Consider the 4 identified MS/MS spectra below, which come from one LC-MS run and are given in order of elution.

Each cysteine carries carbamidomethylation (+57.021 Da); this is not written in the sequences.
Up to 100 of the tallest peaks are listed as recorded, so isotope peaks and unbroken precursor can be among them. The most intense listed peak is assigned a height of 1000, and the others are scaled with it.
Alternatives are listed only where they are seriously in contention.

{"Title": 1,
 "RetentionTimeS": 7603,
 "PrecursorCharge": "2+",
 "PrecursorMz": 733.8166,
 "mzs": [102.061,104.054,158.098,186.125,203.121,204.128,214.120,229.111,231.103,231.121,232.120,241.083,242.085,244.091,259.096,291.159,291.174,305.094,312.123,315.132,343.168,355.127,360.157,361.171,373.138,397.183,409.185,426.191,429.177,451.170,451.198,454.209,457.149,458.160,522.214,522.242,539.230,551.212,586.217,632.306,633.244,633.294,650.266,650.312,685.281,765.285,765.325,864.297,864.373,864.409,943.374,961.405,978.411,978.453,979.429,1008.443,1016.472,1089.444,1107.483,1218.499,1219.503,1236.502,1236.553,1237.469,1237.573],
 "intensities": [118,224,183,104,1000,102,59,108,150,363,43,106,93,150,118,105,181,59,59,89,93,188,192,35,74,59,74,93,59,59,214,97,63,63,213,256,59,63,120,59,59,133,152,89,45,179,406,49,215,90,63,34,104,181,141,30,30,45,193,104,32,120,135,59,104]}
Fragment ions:
203.121  a(2)
765.325  y(7)
231.121  b(2)
522.242  y(5)
104.054  Imm-M
864.373  y(8)
451.198  y(4)
1107.483  y(10)
360.157  b(3)
355.127  internal EEN-H2O
244.091  internal EN
586.217  b(5)-NH3
1236.502  y(11)
259.096  internal EE
241.083  internal EE-H2O
291.159  y(3)
186.125  y(2)-H2O
978.411  y(9)
1218.499  y(11)-H2O
204.128  y(2)
315.132  internal DQA
650.312  y(6)
373.138  internal EEN
214.120  internal NV
305.094  internal CSG
632.306  y(6)-H2O
633.244  y(6)-NH3
685.281  b(6)-NH3
1089.444  y(10)-H2O
232.120  b(2)+i
961.405  y(9)-NH3
1219.503  y(11)-H2O+i
1016.472  b(9)
Likeliest peptide: MVEENVDQACSGK - 0.99
Chemical formula: C57H95N17O24S2
Error: +0.6 ppm
Share of listed intensity explained: 61%

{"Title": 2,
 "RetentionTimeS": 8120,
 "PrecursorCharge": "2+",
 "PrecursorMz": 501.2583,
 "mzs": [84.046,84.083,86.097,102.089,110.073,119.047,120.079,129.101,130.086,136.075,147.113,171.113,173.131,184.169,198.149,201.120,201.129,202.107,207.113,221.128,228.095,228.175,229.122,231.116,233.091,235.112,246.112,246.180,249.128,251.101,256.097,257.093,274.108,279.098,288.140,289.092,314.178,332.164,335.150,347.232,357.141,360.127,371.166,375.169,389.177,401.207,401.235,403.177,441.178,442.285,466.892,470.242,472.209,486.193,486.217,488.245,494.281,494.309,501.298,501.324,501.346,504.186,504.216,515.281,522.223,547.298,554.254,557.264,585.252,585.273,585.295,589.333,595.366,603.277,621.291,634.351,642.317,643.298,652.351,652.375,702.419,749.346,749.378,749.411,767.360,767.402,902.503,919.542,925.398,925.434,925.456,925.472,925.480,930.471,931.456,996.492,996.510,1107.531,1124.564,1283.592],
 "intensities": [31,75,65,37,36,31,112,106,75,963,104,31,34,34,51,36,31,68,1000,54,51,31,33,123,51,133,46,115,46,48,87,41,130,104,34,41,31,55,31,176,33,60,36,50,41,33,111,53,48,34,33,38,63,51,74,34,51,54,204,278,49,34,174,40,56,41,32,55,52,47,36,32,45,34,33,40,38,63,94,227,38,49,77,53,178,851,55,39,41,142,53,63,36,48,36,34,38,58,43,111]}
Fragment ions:
207.113  a(2)
136.075  Imm-Y
767.402  y(7)
652.375  y(6)
347.232  y(3)
235.112  b(2)
274.108  internal DGT
231.116  internal TF-H2O
246.180  y(2)
120.079  Imm-F
129.101  y(1)-H2O
279.098  internal YD
147.113  y(1)
256.097  internal DGT-H2O
749.378  y(7)-H2O
130.086  y(1)-NH3
84.083  Imm-K-NH3
221.128  internal TF-CO
494.309  y(4)
930.471  y(8)
249.128  internal TF
595.366  y(5)
634.351  y(6)-H2O
173.131  internal TV-CO
228.175  y(2)-H2O
201.129  internal TV
Likeliest peptide: AYDGTFTVK - 0.90
Chemical formula: C46H68N10O15
Error: +15.4 ppm
Share of listed intensity explained: 54%

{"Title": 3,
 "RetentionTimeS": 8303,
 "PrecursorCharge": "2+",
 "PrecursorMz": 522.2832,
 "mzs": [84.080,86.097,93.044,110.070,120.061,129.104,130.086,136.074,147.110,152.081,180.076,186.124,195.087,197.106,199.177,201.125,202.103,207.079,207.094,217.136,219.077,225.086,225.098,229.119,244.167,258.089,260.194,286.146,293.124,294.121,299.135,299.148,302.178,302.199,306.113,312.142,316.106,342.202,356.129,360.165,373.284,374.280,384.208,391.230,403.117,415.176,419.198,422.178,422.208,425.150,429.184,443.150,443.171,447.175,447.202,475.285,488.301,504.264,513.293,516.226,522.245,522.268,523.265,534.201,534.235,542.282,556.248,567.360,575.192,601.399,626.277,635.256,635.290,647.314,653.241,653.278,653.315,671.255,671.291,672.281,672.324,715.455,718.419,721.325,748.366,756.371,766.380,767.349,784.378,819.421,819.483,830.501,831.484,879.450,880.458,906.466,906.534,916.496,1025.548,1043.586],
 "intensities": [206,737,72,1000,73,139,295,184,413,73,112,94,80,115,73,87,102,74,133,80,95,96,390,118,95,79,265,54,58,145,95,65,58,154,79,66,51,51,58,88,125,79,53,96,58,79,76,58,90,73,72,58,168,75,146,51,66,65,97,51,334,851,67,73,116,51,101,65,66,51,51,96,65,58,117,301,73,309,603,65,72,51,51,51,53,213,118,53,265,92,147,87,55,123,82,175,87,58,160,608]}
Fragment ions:
110.070  Imm-H
86.097  Imm-L/I
671.291  b(6)
147.110  y(1)
225.098  b(2)
653.278  b(6)-H2O
130.086  y(1)-NH3
260.194  y(2)
784.378  b(7)
756.371  a(7)
84.080  Imm-K-NH3
906.466  y(8)
443.171  b(4)
819.483  y(7)
294.121  b(3)-H2O
129.104  y(1)-H2O
207.094  b(2)-H2O
373.284  y(3)
879.450  b(8)-H2O
229.119  internal LD
766.380  b(7)-H2O
197.106  a(2)
556.248  b(5)
513.293  p-H2O²⁺
219.077  internal SM
360.165  internal MLD
201.125  internal LD-CO
880.458  b(8)-H2O+i
306.113  internal SSM
415.176  a(4)
419.198  internal SSML
425.150  b(4)-H2O
312.142  b(3)
488.301  y(4)
342.202  internal LDI
601.399  y(5)
Likeliest peptide: HSSMLDILK - 0.99
Chemical formula: C45H78N12O14S
Error: +3.6 ppm
Share of listed intensity explained: 52%

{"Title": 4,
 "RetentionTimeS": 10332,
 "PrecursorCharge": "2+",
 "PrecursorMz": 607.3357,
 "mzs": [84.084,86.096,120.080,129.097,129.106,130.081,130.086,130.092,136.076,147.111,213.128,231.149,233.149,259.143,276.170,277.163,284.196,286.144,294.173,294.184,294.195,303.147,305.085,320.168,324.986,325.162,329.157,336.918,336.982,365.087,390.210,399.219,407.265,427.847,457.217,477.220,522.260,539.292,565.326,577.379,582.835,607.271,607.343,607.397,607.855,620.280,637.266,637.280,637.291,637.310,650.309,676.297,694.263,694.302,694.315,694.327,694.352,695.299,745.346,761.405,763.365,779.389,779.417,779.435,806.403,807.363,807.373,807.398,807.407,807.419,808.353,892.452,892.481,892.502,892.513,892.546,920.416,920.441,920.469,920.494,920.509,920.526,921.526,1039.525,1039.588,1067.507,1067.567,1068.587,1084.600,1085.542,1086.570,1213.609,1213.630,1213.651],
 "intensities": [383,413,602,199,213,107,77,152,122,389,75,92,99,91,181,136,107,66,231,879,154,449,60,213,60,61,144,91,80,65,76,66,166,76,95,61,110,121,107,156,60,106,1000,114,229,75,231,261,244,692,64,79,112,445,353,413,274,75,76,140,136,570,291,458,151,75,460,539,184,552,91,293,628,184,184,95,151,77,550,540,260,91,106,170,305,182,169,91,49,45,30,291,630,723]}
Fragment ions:
294.184  y(2)
1213.651  p
892.481  a(8)
120.080  Imm-F
920.494  b(8)
807.398  b(7)
303.147  b(2)-NH3
86.096  Imm-L/I
147.111  y(1)
84.084  Imm-K-NH3
694.315  b(6)
637.291  b(5)
320.168  b(2)
276.170  y(2)-H2O
1067.567  b(9)
407.265  y(3)
577.379  y(5)
277.163  y(2)-NH3
136.076  Imm-Y
522.260  b(4)
284.196  internal GIL
1068.587  b(9)+i
676.297  b(6)-H2O
130.086  y(1)-NH3
620.280  b(5)-NH3
286.144  internal DGI
399.219  internal DGIL
Likeliest peptide: YRTTDGILFK - 0.99
Chemical formula: C56H88N14O16
Error: +5.4 ppm
Share of listed intensity explained: 37%

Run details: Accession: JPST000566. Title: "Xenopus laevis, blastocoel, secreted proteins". In terms of species, the sample is from Xenopus laevis. Proteome analysis of blastocoel fluid from Xenopus laevis embryos to identify secreted proteins, using sensitive nanoLC-MS/MS with miniaturized spray columns. The digest was prepared with trypsin.